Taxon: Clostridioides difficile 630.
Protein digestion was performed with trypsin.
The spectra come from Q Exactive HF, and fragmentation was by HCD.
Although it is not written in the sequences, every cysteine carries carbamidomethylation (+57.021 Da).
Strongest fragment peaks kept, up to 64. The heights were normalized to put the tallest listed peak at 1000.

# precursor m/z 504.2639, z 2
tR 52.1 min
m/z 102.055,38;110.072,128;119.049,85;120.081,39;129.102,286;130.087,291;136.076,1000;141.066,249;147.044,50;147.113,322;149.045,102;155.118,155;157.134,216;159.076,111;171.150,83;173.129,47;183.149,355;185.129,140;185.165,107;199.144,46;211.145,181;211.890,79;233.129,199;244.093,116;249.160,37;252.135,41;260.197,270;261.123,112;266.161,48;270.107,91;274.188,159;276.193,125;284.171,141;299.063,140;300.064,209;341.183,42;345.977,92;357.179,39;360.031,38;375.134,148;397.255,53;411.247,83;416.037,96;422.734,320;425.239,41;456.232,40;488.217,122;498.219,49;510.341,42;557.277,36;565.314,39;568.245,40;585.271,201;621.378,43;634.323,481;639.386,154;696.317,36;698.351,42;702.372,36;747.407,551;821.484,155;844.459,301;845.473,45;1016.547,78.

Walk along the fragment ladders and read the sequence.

The precursor's neutral mass is 1006.513 Da, given m/z 504.2639 and charge 2+.

y ions, from the C-terminus, starting at water plus a proton (19.018):
y1 147.113: +128.095 = K
y2 260.197: +113.084 = L/I
y 634.323: +374.126 = unidentified residues
y 747.407: +113.084 = L/I
y 844.459: +97.052 = P
Between the last y ion and the whole peptide (MH+): 163.06 = Y

These singly charged ions give only part of the sequence: YPL<gap 374.126>LK. Mass does not tell L from I, so L stands for either.

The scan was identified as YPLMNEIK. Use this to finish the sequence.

MNE accounts for the 374.126 gap (calc. 374.126).
The peptide's calculated mass is 1006.516 Da.

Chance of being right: 0.98
Identified fragments: y1 147.113, y2 260.197, y5 634.323, y6 747.407, y7 844.459, y7^2 422.734, b2 261.123, y1-H2O 129.102, y1-NH3 130.087, a2 233.129, internal PL-CO 183.149, internal PL 211.145, internal NE 244.093, internal NEI 357.179, internal MNE 375.134, internal LMNE 488.217, internal PLMNE 585.271, internal PLMNEI 698.351, imm(E) 102.055, imm(Y) 136.076